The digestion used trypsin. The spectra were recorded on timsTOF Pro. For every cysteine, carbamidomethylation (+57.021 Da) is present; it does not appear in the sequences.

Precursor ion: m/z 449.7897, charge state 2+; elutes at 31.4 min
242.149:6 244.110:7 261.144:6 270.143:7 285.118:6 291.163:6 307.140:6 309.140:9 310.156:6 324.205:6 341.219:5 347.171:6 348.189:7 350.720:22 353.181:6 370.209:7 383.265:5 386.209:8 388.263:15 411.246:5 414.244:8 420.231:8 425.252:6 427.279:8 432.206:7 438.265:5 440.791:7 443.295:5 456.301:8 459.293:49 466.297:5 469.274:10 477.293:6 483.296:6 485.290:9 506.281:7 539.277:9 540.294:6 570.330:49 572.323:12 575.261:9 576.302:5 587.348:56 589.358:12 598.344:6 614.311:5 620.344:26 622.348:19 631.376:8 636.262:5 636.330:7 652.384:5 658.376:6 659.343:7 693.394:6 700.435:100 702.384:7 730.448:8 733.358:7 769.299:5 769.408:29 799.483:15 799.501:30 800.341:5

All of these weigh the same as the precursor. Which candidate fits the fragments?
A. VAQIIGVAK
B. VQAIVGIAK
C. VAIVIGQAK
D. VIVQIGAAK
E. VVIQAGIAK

E, VVIQAGIAK. Totals of matched b and y ions: 1 for A, 2 for B, 2 for C, 3 for D and 5 for E.

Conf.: very strong
Peak identities: y5+ = 459.293 | y6+ = 587.348 | y7+ = 700.435 | y7++ = 350.720 | y8+ = 799.501 | y6-NH3+ = 570.330 | precursor-H2O++ = 440.791 | IQ internal = 242.149 | VIQ internal = 341.219 | IQAG internal = 370.209